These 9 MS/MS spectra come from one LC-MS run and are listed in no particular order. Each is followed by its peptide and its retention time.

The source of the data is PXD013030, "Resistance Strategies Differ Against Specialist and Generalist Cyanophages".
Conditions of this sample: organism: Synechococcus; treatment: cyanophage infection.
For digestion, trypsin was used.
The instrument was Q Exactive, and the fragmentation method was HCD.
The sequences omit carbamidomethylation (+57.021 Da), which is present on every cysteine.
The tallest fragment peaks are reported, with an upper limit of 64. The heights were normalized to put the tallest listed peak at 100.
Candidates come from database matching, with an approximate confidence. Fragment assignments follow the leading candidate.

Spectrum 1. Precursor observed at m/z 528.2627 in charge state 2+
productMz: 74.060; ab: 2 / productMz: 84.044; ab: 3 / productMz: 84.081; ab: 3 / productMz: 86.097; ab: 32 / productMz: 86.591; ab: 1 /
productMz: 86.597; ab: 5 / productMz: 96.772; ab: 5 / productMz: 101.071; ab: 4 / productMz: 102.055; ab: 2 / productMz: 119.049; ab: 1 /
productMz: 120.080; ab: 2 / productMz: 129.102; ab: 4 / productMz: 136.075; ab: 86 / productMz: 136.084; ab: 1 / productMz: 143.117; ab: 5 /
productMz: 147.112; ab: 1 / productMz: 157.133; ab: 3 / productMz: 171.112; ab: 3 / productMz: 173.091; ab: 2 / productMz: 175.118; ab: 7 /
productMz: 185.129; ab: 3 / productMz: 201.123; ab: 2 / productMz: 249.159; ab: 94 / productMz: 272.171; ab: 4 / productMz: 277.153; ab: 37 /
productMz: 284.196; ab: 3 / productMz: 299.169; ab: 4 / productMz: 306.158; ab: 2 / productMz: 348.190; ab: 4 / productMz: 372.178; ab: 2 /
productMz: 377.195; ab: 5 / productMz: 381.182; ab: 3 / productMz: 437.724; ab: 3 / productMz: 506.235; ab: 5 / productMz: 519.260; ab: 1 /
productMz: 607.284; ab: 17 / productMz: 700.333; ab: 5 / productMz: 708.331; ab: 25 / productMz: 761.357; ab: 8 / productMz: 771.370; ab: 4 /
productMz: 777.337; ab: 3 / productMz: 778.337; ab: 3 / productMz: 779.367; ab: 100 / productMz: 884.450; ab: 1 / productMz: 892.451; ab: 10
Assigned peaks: 175.12 -> y1 +R | 306.16 -> y2 +M | 377.20 -> y3 +A | 506.24 -> y4 +E | 607.28 -> y5 +T | 708.33 -> y6 +T | 779.37 -> y7 +A | 892.45 -> y8 +L | 277.15 -> b2 +YL | 348.19 -> b3 +A | 761.36 -> y7-H2O | 381.18 -> y7-H2O++ | 437.72 -> y8-H2O++ | 249.16 -> a2 | 519.26 -> precursor-H2O++ | 157.13 -> internal LA-CO | 173.09 -> internal AT | 185.13 -> internal LA | 74.06 -> imm(T) | 84.04 -> imm(E-H2O) | 86.10 -> imm(L/I) | 102.06 -> imm(E) | 136.08 -> imm(Y)
Plausible peptides: {"YLATTEAMR": "very high"}
Elution time: 94.8 minutes

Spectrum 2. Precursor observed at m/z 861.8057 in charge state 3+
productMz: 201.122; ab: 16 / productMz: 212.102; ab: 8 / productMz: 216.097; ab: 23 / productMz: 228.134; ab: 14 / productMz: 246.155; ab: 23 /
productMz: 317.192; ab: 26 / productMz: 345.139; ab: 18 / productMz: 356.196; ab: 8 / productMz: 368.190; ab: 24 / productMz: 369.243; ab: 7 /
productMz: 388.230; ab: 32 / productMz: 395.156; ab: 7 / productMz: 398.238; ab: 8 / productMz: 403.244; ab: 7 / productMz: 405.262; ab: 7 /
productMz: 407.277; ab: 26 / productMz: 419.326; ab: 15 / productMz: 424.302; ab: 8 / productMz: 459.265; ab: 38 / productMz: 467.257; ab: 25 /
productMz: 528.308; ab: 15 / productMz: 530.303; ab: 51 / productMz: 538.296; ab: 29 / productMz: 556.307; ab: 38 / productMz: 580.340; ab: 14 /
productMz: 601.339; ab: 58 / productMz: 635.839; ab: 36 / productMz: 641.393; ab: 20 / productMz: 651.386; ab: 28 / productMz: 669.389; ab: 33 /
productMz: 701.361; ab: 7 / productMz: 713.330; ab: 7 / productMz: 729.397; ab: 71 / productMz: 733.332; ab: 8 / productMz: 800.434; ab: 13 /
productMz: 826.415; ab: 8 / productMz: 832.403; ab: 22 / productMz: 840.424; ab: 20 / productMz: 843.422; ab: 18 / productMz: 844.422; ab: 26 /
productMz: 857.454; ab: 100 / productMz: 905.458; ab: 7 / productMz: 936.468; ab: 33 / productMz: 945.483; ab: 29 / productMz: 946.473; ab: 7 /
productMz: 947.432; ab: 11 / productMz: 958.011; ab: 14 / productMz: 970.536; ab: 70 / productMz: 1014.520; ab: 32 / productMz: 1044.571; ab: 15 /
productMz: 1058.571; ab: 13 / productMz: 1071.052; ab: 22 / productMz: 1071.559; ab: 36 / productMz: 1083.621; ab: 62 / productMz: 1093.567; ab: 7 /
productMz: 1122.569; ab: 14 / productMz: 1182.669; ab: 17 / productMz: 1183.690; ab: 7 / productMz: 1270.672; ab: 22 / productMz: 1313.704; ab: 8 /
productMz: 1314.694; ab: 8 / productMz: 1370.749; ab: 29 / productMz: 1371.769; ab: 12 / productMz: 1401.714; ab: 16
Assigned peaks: 246.16 -> y2 +AR | 317.19 -> y3 +A | 388.23 -> y4 +A | 459.27 -> y5 +A | 530.30 -> y6 +A | 601.34 -> y7 +A | 729.40 -> y8 +Q | 857.45 -> y9 +Q | 970.54 -> y10 +L | 1083.62 -> y11 +L | 1370.75 -> y14 +GMV | 958.01 -> y19++ | 556.31 -> b7 | 669.39 -> b8 +I | 1270.67 -> b14 | 1401.71 -> b15 +M | 840.42 -> y9-NH3 | 368.19 -> b5-H2O | 538.30 -> b7-H2O | 651.39 -> b8-H2O | 641.39 -> a8 | 201.12 -> internal SI | 212.10 -> internal PN | 228.13 -> internal IGG
Plausible peptides: {"ASIGGAVIPNFSVGMVLLQQAAAAAAR": "very high"}
Elution time: 230.2 minutes

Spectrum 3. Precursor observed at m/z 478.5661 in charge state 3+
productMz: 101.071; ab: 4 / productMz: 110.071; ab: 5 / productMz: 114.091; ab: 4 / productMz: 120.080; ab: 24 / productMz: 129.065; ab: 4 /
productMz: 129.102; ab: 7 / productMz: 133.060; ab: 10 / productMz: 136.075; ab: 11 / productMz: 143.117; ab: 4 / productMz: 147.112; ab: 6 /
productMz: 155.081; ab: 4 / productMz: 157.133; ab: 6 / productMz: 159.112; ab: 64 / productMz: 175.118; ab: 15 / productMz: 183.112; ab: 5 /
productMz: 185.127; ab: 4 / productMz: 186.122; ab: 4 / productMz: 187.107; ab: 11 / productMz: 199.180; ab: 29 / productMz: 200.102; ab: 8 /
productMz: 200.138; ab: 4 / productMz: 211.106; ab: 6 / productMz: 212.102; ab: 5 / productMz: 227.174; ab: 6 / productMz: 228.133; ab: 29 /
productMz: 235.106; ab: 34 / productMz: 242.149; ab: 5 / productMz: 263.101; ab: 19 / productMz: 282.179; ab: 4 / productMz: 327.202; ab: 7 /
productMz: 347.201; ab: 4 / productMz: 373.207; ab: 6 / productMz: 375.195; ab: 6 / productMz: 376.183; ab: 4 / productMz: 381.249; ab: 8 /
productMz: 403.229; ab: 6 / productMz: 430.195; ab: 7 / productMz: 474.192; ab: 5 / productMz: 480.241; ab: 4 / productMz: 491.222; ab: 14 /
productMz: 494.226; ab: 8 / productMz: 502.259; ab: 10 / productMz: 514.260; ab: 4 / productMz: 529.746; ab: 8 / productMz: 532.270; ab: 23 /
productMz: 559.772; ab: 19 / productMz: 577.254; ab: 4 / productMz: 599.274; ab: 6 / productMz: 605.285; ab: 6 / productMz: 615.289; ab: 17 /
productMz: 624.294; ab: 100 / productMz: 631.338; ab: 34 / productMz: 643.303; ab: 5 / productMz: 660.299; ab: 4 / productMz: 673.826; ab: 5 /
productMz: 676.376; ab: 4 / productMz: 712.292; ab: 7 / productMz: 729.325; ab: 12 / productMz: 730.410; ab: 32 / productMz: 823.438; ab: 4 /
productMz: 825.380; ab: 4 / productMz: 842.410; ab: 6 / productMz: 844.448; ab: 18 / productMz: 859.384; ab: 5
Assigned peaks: 175.12 -> y1 +R | 375.20 -> y3 +AE | 605.29 -> y5 +TE | 502.26 -> y8++ +RLE | 559.77 -> y9++ +D | 624.29 -> y10++ +E | 673.83 -> y11++ +V | 187.11 -> b2 +SV | 615.29 -> y10-H2O++ | 159.11 -> a2 | 514.26 -> internal EDRL
Plausible peptides: {"SVEDRLETEAER": "very high"}
Another precursor seems to contribute: INVVEVER, charge 2, m/z 479.27; its peaks: 228.13 -> b2 | 327.20 -> b3 | 403.23 -> y3 | 532.27 -> y4 | 631.34 -> y5 | 730.41 -> y6 | 844.45 -> y7
Elution time: 105.4 minutes

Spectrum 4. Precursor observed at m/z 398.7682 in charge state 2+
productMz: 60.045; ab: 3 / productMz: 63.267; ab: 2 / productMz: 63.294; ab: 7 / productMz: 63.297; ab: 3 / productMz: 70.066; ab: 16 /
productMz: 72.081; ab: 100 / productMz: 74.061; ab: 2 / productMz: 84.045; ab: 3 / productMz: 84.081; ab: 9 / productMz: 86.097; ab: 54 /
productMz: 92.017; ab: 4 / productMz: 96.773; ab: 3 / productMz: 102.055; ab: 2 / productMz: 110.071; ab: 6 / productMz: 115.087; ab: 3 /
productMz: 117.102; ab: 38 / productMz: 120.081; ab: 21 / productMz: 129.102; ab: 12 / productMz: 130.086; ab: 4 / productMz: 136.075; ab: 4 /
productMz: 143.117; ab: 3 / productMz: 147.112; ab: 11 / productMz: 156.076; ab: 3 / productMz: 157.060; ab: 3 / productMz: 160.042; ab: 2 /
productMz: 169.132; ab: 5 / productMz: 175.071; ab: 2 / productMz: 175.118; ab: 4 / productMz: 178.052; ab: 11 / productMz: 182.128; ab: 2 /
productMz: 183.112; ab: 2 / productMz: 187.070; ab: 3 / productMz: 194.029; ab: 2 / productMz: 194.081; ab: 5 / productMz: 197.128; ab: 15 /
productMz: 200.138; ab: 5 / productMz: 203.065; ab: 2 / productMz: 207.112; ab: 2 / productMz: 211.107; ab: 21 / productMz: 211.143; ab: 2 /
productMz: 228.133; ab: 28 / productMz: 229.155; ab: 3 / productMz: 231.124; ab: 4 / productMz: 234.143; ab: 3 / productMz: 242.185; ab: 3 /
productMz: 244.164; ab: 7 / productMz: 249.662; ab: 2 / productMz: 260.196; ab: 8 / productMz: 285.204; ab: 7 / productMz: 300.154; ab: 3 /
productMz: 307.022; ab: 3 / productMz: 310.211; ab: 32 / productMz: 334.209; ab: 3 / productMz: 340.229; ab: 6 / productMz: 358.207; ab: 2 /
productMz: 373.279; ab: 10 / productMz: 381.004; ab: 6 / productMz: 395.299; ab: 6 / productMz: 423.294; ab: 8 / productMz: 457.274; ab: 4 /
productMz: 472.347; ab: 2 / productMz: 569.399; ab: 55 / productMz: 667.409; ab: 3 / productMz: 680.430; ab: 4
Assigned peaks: 147.11 -> y1 +K | 260.20 -> y2 +I | 373.28 -> y3 +L | 472.35 -> y4 +V | 569.40 -> y5 +P | 285.20 -> y5++ | 228.13 -> b2 +VQ | 129.10 -> y1-H2O | 130.09 -> y1-NH3 | 242.19 -> y2-H2O | 680.43 -> y6-NH3 | 211.11 -> b2-NH3 | 200.14 -> a2 | 169.13 -> internal PV-CO | 197.13 -> internal PV | 310.21 -> internal PVL | 423.29 -> internal PVLI | 70.07 -> imm(P) | 72.08 -> imm(V) | 84.05 -> imm(Q-NH3) | 84.08 -> imm(K-NH3) | 86.10 -> imm(L/I)
Plausible peptides: {"VQPVLIK": "very high"}
Elution time: 98.9 minutes

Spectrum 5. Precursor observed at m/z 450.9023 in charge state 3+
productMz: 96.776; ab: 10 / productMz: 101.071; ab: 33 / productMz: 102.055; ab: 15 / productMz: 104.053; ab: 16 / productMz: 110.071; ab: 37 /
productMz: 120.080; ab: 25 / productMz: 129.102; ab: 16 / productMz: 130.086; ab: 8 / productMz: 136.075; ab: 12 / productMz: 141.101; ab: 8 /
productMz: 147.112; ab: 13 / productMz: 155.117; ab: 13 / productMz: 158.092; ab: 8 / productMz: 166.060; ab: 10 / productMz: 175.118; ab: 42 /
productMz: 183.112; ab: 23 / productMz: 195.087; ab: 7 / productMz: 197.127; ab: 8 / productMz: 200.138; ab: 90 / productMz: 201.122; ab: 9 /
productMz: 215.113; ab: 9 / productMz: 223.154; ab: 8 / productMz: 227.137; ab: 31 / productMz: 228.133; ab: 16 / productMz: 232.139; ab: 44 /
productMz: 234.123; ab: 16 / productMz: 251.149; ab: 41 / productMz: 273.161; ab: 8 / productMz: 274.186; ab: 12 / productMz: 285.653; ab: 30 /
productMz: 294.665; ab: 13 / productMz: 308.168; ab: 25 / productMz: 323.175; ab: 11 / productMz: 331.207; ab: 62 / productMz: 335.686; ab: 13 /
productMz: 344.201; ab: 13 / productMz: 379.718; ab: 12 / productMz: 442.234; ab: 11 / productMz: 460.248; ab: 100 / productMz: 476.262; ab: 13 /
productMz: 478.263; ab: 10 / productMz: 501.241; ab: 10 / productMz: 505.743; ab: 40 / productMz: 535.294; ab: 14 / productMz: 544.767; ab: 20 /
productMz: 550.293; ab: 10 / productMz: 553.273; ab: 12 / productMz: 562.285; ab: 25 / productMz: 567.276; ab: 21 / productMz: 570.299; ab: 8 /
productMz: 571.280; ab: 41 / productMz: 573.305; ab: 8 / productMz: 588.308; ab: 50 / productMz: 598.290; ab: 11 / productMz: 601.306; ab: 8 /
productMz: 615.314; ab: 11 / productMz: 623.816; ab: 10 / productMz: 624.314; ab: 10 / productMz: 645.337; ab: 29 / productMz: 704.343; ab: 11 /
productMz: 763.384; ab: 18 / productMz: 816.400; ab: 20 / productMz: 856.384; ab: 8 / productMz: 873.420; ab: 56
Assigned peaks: 175.12 -> y1 +R | 232.14 -> y2 +G | 331.21 -> y3 +V | 460.25 -> y4 +E | 588.31 -> y5 +Q | 816.40 -> y7 +PM | 873.42 -> y8 +G | 505.74 -> y9++ +H | 562.29 -> y10++ +L | 228.13 -> b2 +NL | 535.29 -> b5 +LHG | 763.38 -> b7 +PM | 158.09 -> y1-NH3 | 215.11 -> y2-NH3 | 442.23 -> y4-H2O | 570.30 -> y5-H2O | 571.28 -> y5-NH3 | 285.65 -> y5-H2O++ | 553.27 -> y10-H2O++ | 308.17 -> b6-NH3++ | 200.14 -> a2 | 195.09 -> internal HG | 223.15 -> internal LH-CO | 251.15 -> internal LH | 101.07 -> imm(Q) | 102.06 -> imm(E) | 104.05 -> imm(M) | 110.07 -> imm(H)
Plausible peptides: {"NLLHGPMQEVGR": "very high"}
Elution time: 118.8 minutes

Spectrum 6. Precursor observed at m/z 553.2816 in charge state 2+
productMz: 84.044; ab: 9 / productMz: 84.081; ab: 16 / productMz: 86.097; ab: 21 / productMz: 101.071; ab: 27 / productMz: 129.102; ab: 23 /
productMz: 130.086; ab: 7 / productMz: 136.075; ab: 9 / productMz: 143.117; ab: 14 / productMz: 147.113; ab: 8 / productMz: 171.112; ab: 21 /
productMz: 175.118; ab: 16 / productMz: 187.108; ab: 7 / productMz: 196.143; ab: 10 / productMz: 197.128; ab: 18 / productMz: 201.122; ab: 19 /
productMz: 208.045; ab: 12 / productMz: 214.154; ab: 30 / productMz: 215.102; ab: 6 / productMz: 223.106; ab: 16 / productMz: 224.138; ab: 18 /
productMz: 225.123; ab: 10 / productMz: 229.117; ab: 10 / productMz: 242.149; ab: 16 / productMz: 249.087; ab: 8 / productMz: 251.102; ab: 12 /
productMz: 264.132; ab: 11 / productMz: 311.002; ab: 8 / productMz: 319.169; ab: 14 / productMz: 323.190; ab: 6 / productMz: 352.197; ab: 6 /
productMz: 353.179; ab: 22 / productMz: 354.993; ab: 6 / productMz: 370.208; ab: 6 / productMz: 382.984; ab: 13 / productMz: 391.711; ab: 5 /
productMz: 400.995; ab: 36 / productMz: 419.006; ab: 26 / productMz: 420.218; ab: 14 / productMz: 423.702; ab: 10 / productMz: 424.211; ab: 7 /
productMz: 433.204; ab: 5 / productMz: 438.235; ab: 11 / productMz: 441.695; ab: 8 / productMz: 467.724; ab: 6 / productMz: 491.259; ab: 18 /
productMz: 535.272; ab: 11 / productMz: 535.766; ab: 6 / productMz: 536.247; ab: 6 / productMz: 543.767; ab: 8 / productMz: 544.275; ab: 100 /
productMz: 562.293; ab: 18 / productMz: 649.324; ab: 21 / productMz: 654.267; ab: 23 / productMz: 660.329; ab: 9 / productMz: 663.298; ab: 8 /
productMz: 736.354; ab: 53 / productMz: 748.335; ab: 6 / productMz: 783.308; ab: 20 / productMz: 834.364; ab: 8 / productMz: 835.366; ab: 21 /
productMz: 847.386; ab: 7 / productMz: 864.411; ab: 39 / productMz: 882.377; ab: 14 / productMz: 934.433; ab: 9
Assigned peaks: 175.12 -> y1 +R | 319.17 -> y3 +GS | 420.22 -> y4 +T | 491.26 -> y5 +A | 562.29 -> y6 +A | 649.32 -> y7 +S | 736.35 -> y8 +S | 864.41 -> y9 +Q | 242.15 -> b2 +QL | 370.21 -> b3 +Q | 544.28 -> b5 +SS | 847.39 -> y9-NH3 | 423.70 -> y9-H2O++ | 224.14 -> b2-H2O | 225.12 -> b2-NH3 | 352.20 -> b3-H2O | 353.18 -> b3-NH3 | 101.07 -> a1 | 214.15 -> a2 | 84.04 -> imm(Q-NH3) | 86.10 -> imm(L/I)
Plausible peptides: {"QLQSSAATGSR": "very high"}
Elution time: 51.5 minutes

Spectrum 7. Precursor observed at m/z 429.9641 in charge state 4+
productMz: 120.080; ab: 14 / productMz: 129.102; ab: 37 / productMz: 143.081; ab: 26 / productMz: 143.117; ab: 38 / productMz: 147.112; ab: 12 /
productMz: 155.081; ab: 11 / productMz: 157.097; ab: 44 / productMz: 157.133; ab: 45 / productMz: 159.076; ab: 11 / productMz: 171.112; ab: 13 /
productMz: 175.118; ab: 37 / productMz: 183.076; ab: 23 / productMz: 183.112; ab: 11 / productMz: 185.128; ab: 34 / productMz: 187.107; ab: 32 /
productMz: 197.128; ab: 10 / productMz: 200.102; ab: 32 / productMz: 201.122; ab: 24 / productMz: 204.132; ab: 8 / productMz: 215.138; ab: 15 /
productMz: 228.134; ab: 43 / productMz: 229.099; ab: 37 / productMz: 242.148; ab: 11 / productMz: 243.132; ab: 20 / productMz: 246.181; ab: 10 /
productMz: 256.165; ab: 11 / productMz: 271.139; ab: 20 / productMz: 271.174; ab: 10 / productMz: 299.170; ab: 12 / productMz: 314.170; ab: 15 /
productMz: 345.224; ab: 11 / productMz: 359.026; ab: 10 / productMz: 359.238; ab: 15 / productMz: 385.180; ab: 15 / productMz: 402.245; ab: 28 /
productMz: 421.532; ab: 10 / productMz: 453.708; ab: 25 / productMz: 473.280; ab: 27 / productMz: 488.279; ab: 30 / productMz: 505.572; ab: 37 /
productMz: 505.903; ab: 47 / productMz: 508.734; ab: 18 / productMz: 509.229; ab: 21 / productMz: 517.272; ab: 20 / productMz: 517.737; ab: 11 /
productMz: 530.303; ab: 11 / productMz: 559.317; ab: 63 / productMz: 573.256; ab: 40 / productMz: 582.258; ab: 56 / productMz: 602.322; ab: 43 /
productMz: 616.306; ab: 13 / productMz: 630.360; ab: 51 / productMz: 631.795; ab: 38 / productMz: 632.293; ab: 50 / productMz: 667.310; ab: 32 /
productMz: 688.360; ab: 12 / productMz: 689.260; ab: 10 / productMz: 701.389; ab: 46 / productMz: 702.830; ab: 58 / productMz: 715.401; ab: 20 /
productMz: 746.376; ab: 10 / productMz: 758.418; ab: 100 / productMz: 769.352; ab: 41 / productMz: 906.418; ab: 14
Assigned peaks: 175.12 -> y1 +R | 345.22 -> y3 +GI | 402.25 -> y4 +G | 517.27 -> y5 +D | 632.29 -> y6 +D | 769.35 -> y7 +H | 385.18 -> y7++ | 906.42 -> y8 +H | 453.71 -> y8++ | 517.74 -> y9++ +Q | 582.26 -> y10++ +E | 631.80 -> y11++ +V | 421.53 -> y11+++ | 667.31 -> y12++ +A | 702.83 -> y13++ +A | 185.13 -> b2 +LA | 271.17 -> y2-NH3 | 508.73 -> y9-H2O++ | 509.23 -> y9-NH3++ | 573.26 -> y10-H2O++ | 157.13 -> a2 | 242.15 -> internal AAV | 271.14 -> internal AQA
Plausible peptides: {"LAQAAVEQHHDDGGIR": "very high"}
Another precursor seems to contribute: VGAAAEAIR, charge 2, m/z 429.24; its peaks: 157.10 -> b2 | 228.13 -> b3 | 299.17 -> b4 | 359.24 -> y3 | 488.28 -> y4 | 559.32 -> y5 | 701.39 -> y7
Elution time: 70.6 minutes

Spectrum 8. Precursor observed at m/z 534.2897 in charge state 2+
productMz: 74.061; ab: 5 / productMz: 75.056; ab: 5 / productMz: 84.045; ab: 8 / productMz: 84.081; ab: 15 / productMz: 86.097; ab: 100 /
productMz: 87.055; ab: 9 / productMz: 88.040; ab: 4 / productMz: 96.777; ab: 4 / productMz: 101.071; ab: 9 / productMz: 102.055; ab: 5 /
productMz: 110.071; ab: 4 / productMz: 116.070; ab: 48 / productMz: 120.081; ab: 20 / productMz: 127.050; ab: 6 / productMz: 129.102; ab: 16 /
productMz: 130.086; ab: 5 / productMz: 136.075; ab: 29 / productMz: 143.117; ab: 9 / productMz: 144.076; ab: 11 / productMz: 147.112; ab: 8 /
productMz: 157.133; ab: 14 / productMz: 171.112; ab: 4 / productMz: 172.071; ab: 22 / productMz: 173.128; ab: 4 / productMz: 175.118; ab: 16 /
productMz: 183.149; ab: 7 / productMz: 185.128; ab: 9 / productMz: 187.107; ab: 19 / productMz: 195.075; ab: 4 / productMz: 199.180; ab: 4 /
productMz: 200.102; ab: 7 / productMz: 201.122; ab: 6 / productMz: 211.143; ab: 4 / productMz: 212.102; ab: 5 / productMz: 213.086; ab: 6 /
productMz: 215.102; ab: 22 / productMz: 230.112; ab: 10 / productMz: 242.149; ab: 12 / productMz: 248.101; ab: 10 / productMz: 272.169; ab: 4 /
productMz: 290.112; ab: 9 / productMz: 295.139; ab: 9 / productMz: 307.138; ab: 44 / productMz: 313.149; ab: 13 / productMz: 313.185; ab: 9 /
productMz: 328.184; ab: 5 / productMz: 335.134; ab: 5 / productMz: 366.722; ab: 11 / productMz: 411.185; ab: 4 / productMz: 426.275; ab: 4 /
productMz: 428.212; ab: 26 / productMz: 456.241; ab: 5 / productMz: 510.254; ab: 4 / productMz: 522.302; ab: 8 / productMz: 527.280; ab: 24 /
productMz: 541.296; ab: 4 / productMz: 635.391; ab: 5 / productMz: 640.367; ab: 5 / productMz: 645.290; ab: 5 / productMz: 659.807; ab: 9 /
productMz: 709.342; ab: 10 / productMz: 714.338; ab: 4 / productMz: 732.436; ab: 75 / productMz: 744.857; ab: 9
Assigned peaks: 116.07 -> y1 +P | 230.11 -> y2 +N | 428.21 -> y4 +PT | 541.30 -> y5 +I | 215.10 -> b2 +DV | 328.18 -> b3 +L | 456.24 -> b4 +Q | 527.28 -> b5 +A | 640.37 -> b6 +I | 212.10 -> y2-H2O | 213.09 -> y2-NH3 | 313.15 -> y3-H2O | 411.19 -> y4-NH3 | 510.25 -> b5-NH3 | 88.04 -> a1 | 187.11 -> a2 | 313.19 -> internal LQA | 74.06 -> imm(T) | 84.05 -> imm(Q-NH3) | 86.10 -> imm(L/I) | 87.06 -> imm(N) | 101.07 -> imm(Q)
Plausible peptides: {"DVLQAIPTNP": "very high"}
Elution time: 162.0 minutes

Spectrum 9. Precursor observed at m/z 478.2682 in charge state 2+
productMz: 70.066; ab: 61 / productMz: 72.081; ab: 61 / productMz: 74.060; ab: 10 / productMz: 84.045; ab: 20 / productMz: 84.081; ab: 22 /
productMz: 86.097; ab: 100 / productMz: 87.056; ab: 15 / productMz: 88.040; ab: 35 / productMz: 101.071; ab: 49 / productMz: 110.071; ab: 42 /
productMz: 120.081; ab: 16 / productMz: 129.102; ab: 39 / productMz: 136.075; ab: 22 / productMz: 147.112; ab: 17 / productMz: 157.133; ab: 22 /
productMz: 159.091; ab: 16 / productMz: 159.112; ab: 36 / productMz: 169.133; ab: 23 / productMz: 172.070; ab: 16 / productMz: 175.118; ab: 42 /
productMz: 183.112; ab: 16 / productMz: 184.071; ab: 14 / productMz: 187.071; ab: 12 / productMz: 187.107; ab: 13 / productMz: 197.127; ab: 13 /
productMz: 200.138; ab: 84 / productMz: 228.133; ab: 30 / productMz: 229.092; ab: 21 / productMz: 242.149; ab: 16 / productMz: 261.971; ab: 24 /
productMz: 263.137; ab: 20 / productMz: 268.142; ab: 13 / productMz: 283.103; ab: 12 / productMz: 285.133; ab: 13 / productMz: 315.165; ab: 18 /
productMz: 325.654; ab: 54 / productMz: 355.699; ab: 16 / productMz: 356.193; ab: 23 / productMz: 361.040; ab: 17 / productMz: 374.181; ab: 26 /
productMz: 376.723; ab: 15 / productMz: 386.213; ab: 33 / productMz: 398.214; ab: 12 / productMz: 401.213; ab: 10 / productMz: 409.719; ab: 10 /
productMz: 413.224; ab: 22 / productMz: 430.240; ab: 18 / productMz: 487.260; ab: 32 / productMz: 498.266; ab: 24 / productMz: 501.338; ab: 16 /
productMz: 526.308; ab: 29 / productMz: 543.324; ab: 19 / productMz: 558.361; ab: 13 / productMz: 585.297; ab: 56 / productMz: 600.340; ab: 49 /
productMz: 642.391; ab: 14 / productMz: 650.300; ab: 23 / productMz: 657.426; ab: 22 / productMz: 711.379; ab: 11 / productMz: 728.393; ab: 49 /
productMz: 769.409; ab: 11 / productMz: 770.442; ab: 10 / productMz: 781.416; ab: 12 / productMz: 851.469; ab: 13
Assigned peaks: 175.12 -> y1 +R | 386.21 -> y3 +PN | 487.26 -> y4 +T | 600.34 -> y5 +L | 228.13 -> b2 +NL | 356.19 -> b3 +Q | 781.42 -> b7 | 711.38 -> y6-NH3 | 355.70 -> y6-H2O++ | 87.06 -> a1 | 200.14 -> a2 | 70.07 -> imm(P) | 74.06 -> imm(T) | 84.05 -> imm(Q-NH3) | 86.10 -> imm(L/I) | 101.07 -> imm(Q)
Plausible peptides: {"NLQLTPNR": "very high"}
Another precursor seems to contribute: HFIHDPVSPPER, charge 3, m/z 477.58; its peaks: 285.13 -> b2 | 398.21 -> b3 | 401.21 -> y3 | 498.27 -> y4 | 585.30 -> y5 | 650.30 -> b5
Elution time: 93.5 minutes